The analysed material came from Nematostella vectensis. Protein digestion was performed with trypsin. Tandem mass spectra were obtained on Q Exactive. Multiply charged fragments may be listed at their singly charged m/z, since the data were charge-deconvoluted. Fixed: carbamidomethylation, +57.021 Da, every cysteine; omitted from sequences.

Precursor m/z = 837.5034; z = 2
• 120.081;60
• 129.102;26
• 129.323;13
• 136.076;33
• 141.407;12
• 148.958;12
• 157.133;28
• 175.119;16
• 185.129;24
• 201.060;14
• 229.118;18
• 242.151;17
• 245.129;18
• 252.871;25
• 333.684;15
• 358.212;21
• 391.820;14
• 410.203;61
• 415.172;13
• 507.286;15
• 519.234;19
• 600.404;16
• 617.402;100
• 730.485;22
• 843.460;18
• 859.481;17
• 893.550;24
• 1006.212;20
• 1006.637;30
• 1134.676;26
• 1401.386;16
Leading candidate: IAAGNLQLYLPFLLK (strong, 90%)
Elemental formula: C82H132N18O19
Error: +0.4 ppm
Bonds covered: 6 of 14
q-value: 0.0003
Protein match: Cullin-associated NEDD8-dissociated protein 1 (NEMVEDRAFT_v1g128552, A7SR99)
Ions assigned:
* 617.402 = y5
* 730.485 = y6
* 893.550 = y7
* 1006.637 = y8
* 1134.676 = y9
* 185.129 = b2
* 129.102 = y1-18
* 410.203 = b5-17
* 157.133 = a2
* 242.151 = int LQ
* 245.129 = int PF
* 358.212 = int LPF
* 120.081 = imm F
* 136.076 = imm Y